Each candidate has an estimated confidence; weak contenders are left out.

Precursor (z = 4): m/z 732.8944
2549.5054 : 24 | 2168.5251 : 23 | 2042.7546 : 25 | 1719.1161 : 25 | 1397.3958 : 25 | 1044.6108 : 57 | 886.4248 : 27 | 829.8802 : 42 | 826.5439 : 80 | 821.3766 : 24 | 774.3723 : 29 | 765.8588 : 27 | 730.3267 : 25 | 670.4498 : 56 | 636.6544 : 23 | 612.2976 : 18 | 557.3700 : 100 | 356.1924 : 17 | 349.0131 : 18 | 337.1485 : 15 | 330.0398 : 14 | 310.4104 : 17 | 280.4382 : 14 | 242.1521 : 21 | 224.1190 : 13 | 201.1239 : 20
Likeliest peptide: ALGNIC(+57.02)YDSHSLQAQLISMGVIPTLVK
Conf.: highly likely, 90%
Intensity explained: 68%; Bonds covered: 10 of 26; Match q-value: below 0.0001; Protein: Rap1 GTPase-GDP dissociation stimulator 1 (Q8BKH0); Protein positions: 112-138; Organism: Mus musculus; Precursor neutral mass: 2927.548 Da; Stretches of unproven order: A1-G3, I5-Q13, S18-M19, G20-V21, P23-K27
Matched peaks:
mz,ion
557.3700,y5
826.5439,y8
1044.6108,y10
670.4498,y6
829.8802,b15²⁺
774.3723,b7-H2O
886.4248,b16²⁺
765.8588,b14²⁺
730.3267,b13²⁺
821.3766,b15-NH3²⁺
242.1521,b3
201.1239,int SL
356.1924,b4

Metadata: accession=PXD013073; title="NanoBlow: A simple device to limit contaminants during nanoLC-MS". The material is from Mus musculus. Sample conditions: material: brain tryptic digest; dose: 100 ng peptide injected. Protease used: trypsin. For these measurements the instrument was Q Exactive and fragmentation was done by HCD.